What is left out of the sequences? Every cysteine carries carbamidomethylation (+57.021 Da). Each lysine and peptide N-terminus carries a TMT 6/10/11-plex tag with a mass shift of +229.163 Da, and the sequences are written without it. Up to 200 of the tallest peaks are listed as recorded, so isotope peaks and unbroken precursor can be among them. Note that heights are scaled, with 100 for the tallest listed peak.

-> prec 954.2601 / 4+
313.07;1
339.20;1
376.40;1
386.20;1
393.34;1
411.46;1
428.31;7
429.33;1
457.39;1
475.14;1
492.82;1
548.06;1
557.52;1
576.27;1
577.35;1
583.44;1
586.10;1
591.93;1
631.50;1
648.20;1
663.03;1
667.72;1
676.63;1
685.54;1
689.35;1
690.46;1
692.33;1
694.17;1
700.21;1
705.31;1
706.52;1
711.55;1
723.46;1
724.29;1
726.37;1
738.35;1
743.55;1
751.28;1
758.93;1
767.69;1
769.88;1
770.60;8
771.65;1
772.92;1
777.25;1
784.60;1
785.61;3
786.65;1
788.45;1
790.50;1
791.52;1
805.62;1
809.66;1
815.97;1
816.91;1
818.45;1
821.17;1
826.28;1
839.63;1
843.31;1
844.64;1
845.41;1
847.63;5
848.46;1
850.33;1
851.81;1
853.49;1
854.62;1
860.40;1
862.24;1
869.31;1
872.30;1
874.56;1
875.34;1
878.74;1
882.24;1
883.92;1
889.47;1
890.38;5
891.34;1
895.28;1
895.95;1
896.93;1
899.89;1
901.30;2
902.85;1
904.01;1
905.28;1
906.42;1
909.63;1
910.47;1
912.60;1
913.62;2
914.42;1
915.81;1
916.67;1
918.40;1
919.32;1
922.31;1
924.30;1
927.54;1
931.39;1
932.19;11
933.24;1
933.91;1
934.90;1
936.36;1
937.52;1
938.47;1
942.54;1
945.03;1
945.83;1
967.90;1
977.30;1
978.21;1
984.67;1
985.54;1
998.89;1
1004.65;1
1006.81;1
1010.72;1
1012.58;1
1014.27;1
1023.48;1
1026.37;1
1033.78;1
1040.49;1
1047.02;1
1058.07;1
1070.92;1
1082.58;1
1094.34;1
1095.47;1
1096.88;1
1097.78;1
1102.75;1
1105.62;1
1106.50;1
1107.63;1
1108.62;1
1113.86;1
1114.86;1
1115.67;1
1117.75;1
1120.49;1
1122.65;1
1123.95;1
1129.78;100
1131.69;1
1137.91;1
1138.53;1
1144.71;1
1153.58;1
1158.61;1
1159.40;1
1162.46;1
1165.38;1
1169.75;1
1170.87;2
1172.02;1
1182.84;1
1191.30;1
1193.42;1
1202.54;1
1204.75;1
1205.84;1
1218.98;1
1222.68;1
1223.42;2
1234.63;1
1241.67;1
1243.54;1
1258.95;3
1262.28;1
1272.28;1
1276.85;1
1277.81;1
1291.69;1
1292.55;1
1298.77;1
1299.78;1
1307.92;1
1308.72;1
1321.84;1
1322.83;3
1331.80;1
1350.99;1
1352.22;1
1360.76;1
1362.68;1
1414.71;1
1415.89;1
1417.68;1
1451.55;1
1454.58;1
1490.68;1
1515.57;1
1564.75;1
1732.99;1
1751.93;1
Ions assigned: y4 at 428.31; y4 M+1 at 429.33; b10++ at 770.60; y5 at 785.61; y5 M+1 at 786.65; b24+++ at 1129.78; b18++ at 1258.95; b19++ at 1322.83
Leading candidate: TVM[+15.9949]IPGPQLKPEEEYEEAQGEAQKPQLA
Conf.: highly likely
Mods: oxidation on M3; Error: -0.1 ppm; Matched intensity: 61%; Cleavages seen: 5 of 27; Source protein: Large ribosomal subunit protein mL45 (MRPL45, Q9BRJ2); Measured neutral mass: 3813.011 Da; Order not shown by the fragments: T1-K10, P11-A18, G20-Q23, P25-A28

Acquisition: Taxonomy: Homo sapiens. Conditions of this sample: run type: fraction series; strain: Jurkat; material: cells; health: T-cell acute lymphoblastic leukemia cell line; time: 4 hours; tmt channels: vehicle (DMSO) x3, ALV1 1 µM, ALV2 1 µM; fraction: 20. Digestion protease: trypsin. Peptides were fragmented with CID and the spectra were recorded on Orbitrap Fusion Lumos. Expect fragment mass errors of up to 0.5 m/z.